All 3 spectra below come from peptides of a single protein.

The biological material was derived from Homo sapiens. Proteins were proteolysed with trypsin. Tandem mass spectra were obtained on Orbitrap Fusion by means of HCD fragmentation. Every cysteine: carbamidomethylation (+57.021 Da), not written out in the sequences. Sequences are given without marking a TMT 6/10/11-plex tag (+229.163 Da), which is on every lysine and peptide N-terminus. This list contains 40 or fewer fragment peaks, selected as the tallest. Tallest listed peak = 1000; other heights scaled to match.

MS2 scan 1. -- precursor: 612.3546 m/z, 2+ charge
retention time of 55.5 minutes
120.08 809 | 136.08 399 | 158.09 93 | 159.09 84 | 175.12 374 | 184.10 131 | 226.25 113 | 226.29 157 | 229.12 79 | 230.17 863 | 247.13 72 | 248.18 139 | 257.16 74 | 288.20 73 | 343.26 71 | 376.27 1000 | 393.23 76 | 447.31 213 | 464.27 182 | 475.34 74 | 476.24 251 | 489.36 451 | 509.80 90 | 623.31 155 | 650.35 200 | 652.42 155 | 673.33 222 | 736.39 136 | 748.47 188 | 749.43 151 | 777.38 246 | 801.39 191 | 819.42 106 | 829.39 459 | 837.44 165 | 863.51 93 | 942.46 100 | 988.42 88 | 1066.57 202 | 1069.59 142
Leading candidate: MDFLTIVR (0.99)
Interpreted peaks: 175.12 = y(1), 748.47 = y(6), 863.51 = y(7), 476.24 = b(2), 623.31 = b(3), 736.39 = b(4), 837.44 = b(5), 158.09 = y(1)-NH3, 257.16 = y(2)-NH3, 819.42 = b(5)-H2O, 120.08 = F immonium, 230.17 = cleaved tag

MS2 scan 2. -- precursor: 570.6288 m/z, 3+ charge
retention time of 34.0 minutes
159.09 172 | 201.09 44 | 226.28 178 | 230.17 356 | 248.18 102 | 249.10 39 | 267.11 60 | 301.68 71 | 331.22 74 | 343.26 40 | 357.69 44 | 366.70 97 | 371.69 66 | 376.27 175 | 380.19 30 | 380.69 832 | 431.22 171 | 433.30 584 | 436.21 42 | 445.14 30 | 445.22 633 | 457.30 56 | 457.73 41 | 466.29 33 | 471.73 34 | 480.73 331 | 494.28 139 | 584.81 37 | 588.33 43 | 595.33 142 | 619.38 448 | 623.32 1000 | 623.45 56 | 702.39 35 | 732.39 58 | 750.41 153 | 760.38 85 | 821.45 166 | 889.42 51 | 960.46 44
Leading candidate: TYEHEAMWGK (0.99)
Interpreted peaks: 376.27 = y(1), 433.30 = y(2), 619.38 = y(3), 750.41 = y(4), 821.45 = y(5), 331.22 = b(1), 494.28 = b(2), 623.32 = b(3), 760.38 = b(4), 380.69 = b(4)(2+), 889.42 = b(5), 445.22 = b(5)(2+), 960.46 = b(6), 480.73 = b(6)(2+), 301.68 = y(3)-NH3(2+), 371.69 = b(4)-H2O(2+), 436.21 = b(5)-H2O(2+), 471.73 = b(6)-H2O(2+), 466.29 = a(2), 595.33 = a(3), 732.39 = a(4), 201.09 = int(EA), 249.10 = int(EH-H2O), 267.11 = int(EH), 159.09 = W immonium, 230.17 = cleaved tag

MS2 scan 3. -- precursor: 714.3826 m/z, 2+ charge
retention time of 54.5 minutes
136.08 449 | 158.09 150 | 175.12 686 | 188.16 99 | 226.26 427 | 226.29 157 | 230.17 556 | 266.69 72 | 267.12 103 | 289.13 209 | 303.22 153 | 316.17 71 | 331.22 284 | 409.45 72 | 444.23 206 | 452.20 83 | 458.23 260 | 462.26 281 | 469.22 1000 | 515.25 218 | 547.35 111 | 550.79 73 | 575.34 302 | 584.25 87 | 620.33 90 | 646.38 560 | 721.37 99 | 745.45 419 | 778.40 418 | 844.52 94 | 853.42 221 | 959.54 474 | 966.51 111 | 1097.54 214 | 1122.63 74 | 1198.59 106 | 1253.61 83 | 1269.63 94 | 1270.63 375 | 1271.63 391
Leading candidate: TMLAVVDYMR (0.99)
Interpreted peaks: 175.12 = y(1), 469.22 = y(3), 584.25 = y(4), 853.42 = y(7), 966.51 = y(8), 1097.54 = y(9), 331.22 = b(1), 462.26 = b(2), 575.34 = b(3), 646.38 = b(4), 745.45 = b(5), 844.52 = b(6), 959.54 = b(7), 158.09 = y(1)-NH3, 289.13 = y(2)-NH3, 452.20 = y(3)-NH3, 303.22 = a(1), 547.35 = a(3), 316.17 = int(MLA), 136.08 = Y immonium, 230.17 = cleaved tag

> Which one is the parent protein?
Serine-protein kinase ATM (ATM, Q13315).